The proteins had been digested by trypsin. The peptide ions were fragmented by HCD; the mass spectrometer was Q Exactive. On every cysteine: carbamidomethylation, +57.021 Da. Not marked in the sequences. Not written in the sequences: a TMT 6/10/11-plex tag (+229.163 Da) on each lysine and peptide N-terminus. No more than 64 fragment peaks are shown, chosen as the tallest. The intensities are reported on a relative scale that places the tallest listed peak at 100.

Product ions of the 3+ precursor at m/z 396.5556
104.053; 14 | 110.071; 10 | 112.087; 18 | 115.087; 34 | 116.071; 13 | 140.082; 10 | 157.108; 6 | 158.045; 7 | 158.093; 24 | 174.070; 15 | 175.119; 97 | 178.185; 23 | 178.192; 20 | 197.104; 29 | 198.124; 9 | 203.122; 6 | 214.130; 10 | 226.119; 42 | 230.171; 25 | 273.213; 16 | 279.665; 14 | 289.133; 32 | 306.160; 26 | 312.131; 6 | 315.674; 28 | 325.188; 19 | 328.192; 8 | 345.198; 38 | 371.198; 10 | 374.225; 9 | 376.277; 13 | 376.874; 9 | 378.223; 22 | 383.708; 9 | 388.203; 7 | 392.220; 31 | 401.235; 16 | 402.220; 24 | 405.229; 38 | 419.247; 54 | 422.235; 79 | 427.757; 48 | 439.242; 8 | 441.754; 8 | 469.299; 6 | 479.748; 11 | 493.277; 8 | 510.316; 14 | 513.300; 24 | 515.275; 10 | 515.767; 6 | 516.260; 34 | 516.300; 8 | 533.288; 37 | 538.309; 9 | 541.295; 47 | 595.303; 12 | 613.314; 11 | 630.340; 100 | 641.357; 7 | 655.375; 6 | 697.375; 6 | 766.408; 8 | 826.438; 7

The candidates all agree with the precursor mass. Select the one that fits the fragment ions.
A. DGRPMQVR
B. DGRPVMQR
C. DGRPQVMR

Answer: C

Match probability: 0.99
What each peak is:
imm(M) 104.053
imm(R-NH3) 112.087
y1-H2O 157.108
y1-NH3 158.093
y1 175.119
int(PQ-CO) 198.124
int(GR) 214.130
int(PQ) 226.119
tag ion 230.171
b3^2 279.665
y2-NH3 289.133
y2 306.160
y5^2 315.674
int(PQV) 325.188
b4^2 328.192
b1 345.198
a2 374.225
b5-NH3^2 383.708
y3-NH3 388.203
b5^2 392.220
b2 402.220
y3 405.229
y7^2 422.235
int(GRPQ) 439.242
b6^2 441.754
y4-H2O 515.275
y4-NH3 516.260
y4 533.288
b3-NH3 541.295
y5-NH3 613.314
y5 630.340
b4 655.375
b5-NH3 766.408
y7-NH3 826.438